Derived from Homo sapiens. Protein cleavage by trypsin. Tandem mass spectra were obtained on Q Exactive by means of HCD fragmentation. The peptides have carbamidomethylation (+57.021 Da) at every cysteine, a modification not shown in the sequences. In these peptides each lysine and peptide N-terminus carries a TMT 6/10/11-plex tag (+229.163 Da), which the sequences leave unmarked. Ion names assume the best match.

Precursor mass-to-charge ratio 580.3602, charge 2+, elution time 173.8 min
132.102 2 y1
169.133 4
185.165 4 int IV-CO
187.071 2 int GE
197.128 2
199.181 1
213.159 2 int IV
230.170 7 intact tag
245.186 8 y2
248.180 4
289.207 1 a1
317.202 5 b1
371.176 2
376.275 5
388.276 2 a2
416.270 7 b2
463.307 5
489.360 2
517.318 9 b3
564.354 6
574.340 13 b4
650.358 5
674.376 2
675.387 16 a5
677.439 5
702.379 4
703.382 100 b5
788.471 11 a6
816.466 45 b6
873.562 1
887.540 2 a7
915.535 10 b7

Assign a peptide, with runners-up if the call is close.
* SVTGEIVLI - almost certain, 99%

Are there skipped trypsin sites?
No, none.

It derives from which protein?
Estradiol 17-beta-dehydrogenase 11 (HSD17B11, Q8NBQ5), residues 33 to 41.

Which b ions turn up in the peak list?
b1, b2, b3, b4, b5, b6 and b7.

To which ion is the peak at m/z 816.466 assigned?
The ion b6 accounts for m/z 816.466: the first 6 residues (SVTGEI), charge 1+.